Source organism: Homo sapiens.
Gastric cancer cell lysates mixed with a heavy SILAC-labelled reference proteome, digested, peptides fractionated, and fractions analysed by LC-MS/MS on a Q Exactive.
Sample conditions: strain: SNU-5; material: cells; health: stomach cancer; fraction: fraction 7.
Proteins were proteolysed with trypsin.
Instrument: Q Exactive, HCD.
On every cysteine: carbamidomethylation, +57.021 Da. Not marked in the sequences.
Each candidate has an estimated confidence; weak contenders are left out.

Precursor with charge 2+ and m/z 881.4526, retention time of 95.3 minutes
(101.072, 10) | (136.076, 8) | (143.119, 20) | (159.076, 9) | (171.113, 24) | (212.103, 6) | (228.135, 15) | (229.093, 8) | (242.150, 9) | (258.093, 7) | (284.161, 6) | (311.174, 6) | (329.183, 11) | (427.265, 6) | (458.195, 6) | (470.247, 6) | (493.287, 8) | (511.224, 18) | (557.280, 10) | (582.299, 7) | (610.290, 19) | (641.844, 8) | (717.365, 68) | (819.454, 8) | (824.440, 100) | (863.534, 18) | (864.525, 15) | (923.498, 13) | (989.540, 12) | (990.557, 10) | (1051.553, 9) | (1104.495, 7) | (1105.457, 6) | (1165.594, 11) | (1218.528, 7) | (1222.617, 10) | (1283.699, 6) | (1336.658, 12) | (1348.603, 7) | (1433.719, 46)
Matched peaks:
470.247 y4
557.280 y5
824.440 y8
923.498 y9
1051.553 y11
1165.594 y13
1222.617 y14
1336.658 y16
1433.719 y17
717.365 y17 2+
171.113 b2
228.135 b3
329.183 b4
311.174 b4-H2O
143.119 a2
159.076 int(GT)
212.103 int(PGG)
229.093 int(GGGG)
Candidate: AVGTPGGGGGGAVPGISAMSR[Label:13C(6)] [99%]
Mods: a heavy SILAC label on R21 | Calculated mass: 1760.8935 Da | Mass error: -1.6 ppm | Backbone bonds with an ion: 11 of 20 | Source protein: Protein PRRC2A (PRRC2A, P48634) | Location: 1350-1370 | Species: Homo sapiens | Precursor neutral mass: 1760.891 Da | Order taken from the database: A1-V2, G11-A12, P14-I16, A18-R21